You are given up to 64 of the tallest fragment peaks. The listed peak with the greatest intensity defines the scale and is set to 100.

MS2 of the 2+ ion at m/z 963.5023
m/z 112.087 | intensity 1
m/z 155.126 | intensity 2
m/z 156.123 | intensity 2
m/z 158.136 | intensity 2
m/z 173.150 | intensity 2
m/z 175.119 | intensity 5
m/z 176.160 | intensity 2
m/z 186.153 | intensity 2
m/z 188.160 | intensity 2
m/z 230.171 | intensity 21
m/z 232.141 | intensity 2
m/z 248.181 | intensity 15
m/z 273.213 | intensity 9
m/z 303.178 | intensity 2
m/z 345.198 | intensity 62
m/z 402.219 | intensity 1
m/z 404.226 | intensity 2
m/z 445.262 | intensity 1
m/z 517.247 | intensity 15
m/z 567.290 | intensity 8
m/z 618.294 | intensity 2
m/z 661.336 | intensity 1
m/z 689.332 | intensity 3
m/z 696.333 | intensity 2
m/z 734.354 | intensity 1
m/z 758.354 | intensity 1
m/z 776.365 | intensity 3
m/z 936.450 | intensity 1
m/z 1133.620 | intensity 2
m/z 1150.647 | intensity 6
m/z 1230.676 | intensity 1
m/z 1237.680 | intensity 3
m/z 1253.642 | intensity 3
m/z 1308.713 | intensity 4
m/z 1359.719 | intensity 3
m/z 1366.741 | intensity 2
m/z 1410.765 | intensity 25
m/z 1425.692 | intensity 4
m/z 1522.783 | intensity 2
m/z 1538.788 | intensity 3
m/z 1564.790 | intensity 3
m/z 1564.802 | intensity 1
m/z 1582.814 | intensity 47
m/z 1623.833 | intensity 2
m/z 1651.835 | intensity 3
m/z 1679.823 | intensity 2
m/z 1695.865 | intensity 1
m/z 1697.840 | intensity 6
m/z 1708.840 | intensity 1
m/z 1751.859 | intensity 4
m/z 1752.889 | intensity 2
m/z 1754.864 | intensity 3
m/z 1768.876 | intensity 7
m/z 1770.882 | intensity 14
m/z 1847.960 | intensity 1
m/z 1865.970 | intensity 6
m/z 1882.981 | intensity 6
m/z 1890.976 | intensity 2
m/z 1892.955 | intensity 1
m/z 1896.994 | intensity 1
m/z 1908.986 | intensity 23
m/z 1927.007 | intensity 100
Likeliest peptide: [TMT6plex]-N[Deamidated]GDTASPK[TMT6plex]EYTAGR
Estimated probability: 0.99
Modifications: a TMT 6/10/11-plex tag on the N-terminus, deamidation on N1 and a TMT 6/10/11-plex tag on K8
Calculated mass: 1924.9896 Da
Share of listed intensity explained: 34%
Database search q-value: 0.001
Protein: Protein disulfide-isomerase (P4HB, P07237)
Position in protein: 107-120
Residues the ladder does not order: P7-K8
Annotation:
m/z 112.087 | intensity 1 | assignment imm. R-NH3
m/z 155.126 | intensity 2 | assignment ?
m/z 156.123 | intensity 2 | assignment ?
m/z 158.136 | intensity 2 | assignment ?
m/z 173.150 | intensity 2 | assignment ?
m/z 175.119 | intensity 5 | assignment y1
m/z 176.160 | intensity 2 | assignment ?
m/z 186.153 | intensity 2 | assignment ?
m/z 188.160 | intensity 2 | assignment ?
m/z 230.171 | intensity 21 | assignment intact tag
m/z 232.141 | intensity 2 | assignment y2
m/z 248.181 | intensity 15 | assignment ?
m/z 273.213 | intensity 9 | assignment ?
m/z 303.178 | intensity 2 | assignment y3
m/z 345.198 | intensity 62 | assignment b1
m/z 402.219 | intensity 1 | assignment b2
m/z 404.226 | intensity 2 | assignment y4
m/z 445.262 | intensity 1 | assignment ?
m/z 517.247 | intensity 15 | assignment b3
m/z 567.290 | intensity 8 | assignment y5
m/z 618.294 | intensity 2 | assignment b4
m/z 661.336 | intensity 1 | assignment a5
m/z 689.332 | intensity 3 | assignment b5
m/z 696.333 | intensity 2 | assignment y6
m/z 734.354 | intensity 1 | assignment ?
m/z 758.354 | intensity 1 | assignment b6-H2O
m/z 776.365 | intensity 3 | assignment b6
m/z 936.450 | intensity 1 | assignment ?
m/z 1133.620 | intensity 2 | assignment y8-NH3
m/z 1150.647 | intensity 6 | assignment y8
m/z 1230.676 | intensity 1 | assignment b8
m/z 1237.680 | intensity 3 | assignment y9
m/z 1253.642 | intensity 3 | assignment ?
m/z 1308.713 | intensity 4 | assignment y10
m/z 1359.719 | intensity 3 | assignment b9
m/z 1366.741 | intensity 2 | assignment ?
m/z 1410.765 | intensity 25 | assignment ?
m/z 1425.692 | intensity 4 | assignment ?
m/z 1522.783 | intensity 2 | assignment b10
m/z 1538.788 | intensity 3 | assignment ?
m/z 1564.790 | intensity 3 | assignment y13-NH3
m/z 1564.802 | intensity 1 | assignment ?
m/z 1582.814 | intensity 47 | assignment ?
m/z 1623.833 | intensity 2 | assignment b11
m/z 1651.835 | intensity 3 | assignment ?
m/z 1679.823 | intensity 2 | assignment ?
m/z 1695.865 | intensity 1 | assignment ?
m/z 1697.840 | intensity 6 | assignment ?
m/z 1708.840 | intensity 1 | assignment ?
m/z 1751.859 | intensity 4 | assignment ?
m/z 1752.889 | intensity 2 | assignment ?
m/z 1754.864 | intensity 3 | assignment ?
m/z 1768.876 | intensity 7 | assignment ?
m/z 1770.882 | intensity 14 | assignment ?
m/z 1847.960 | intensity 1 | assignment ?
m/z 1865.970 | intensity 6 | assignment ?
m/z 1882.981 | intensity 6 | assignment ?
m/z 1890.976 | intensity 2 | assignment ?
m/z 1892.955 | intensity 1 | assignment ?
m/z 1896.994 | intensity 1 | assignment ?
m/z 1908.986 | intensity 23 | assignment ?
m/z 1927.007 | intensity 100 | assignment ?

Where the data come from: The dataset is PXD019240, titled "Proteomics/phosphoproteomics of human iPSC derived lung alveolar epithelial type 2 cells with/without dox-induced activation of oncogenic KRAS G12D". The specimen is from Homo sapiens. Sample conditions: strain: iPSC line with NKX2-1 GFP and SFTPC tdTomato reporters; material: iPSC-derived alveolar epithelial type 2 cells; genotype: doxycycline-inducible KRAS G12D in AAVS1; extract: whole proteome; tmt mix: doxycycline vs vehicle. The digesting enzyme was trypsin. Analysis was carried out on Q Exactive HF-X. Charge deconvolution was applied to those fragments whose charge was readable.